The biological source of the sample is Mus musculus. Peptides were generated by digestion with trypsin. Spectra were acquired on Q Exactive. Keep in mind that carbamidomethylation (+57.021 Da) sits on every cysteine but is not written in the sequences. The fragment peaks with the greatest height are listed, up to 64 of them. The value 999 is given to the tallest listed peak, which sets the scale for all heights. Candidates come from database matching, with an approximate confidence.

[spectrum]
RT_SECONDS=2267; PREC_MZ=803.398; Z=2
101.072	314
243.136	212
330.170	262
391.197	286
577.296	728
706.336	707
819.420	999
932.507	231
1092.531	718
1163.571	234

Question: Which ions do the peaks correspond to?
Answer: y3 = 391.197, y5 = 577.296, y6 = 706.336, y7 = 819.420, y8 = 932.507, y9 = 1092.531, y10 = 1163.571, internal LE = 243.136, Imm-Q = 101.072

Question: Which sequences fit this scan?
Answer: {"LSQNACILESVSER": "99%"}

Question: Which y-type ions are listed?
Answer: y3, y5, y6, y7, y8, y9 and y10.